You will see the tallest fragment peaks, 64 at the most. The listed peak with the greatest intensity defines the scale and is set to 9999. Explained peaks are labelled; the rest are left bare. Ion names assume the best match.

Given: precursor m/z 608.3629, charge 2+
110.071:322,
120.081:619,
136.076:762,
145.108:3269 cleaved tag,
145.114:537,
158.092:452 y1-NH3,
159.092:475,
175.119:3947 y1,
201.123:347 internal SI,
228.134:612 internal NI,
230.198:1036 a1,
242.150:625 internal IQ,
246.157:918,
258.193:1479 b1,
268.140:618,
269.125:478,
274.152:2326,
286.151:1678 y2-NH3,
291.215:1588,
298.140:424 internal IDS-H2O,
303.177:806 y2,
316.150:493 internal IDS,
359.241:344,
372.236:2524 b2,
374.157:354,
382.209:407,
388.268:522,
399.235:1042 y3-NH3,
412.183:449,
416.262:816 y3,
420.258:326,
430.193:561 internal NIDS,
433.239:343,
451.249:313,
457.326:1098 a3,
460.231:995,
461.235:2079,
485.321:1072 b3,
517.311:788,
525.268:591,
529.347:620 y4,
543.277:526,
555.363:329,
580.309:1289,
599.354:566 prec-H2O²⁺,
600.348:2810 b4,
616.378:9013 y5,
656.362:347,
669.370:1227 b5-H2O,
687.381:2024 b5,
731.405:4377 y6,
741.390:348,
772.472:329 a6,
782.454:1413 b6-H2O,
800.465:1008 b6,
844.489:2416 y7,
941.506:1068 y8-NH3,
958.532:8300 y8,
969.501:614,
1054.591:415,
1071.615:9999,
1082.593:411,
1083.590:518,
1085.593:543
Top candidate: (itraq4)-LNIDSIIQR (99%)
Modified residues: an iTRAQ 4-plex tag on the N-terminus; Monoisotopic mass: 1214.7105 Da; Precursor error: +0.6 ppm; Intensity explained: 65%; Bond coverage: 8 of 8; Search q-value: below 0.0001; Neutral mass: 1214.711 Da

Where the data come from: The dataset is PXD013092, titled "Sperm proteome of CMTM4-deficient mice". Sample origin: Mus musculus. Conditions of this sample: material: sperm; itraq mix: Cmtm4 knockout and wild type. Digest: trypsin. These spectra were measured on Q Exactive.